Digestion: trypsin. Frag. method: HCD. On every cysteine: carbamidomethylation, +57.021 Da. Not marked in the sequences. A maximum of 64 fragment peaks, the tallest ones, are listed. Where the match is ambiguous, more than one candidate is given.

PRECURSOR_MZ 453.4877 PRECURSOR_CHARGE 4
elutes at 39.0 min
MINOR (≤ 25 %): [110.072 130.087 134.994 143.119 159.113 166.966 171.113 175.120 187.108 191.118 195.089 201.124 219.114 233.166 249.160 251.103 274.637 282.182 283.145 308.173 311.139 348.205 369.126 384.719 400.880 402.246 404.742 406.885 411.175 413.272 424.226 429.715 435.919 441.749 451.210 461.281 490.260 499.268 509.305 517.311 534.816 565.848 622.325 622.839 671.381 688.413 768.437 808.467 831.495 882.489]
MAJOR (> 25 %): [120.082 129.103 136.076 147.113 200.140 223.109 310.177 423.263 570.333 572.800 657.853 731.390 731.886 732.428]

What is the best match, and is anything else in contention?
1. VSYFAVFDGHGGIRASK	0.99

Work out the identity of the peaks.
- 147.113: y1
- 461.281: y4
- 688.413: y7
- 882.489: y9
- 441.749: y9++
- 499.268: y10++
- 572.800: y11++
- 622.325: y12++
- 657.853: y13++
- 731.390: y14++
- 187.108: b2
- 129.103: y1-H2O
- 130.087: y1-NH3
- 671.381: y7-NH3
- 490.260: y10-H2O++
- 159.113: a2
- 143.119: internal AV-CO
- 171.113: internal AV
- 191.118: internal FA-CO
- 195.089: internal GH
- 219.114: internal FA
- 223.109: internal SY-CO
- 251.103: internal SY
- 283.145: internal YF-CO
- 311.139: internal YF
- 110.072: immonium H
- 120.082: immonium F
- 136.076: immonium Y
- 731.886: y14++ isotope

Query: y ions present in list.
y1, y4, y7, y9, y10, y11, y12, y13 and y14.

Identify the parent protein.
Integrin-linked kinase-associated serine/threonine phosphatase 2C (ILKAP, Q9H0C8), residues 145 to 161.

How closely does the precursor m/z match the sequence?
A theoretical m/z of 453.4863 puts the error at +3.0 ppm.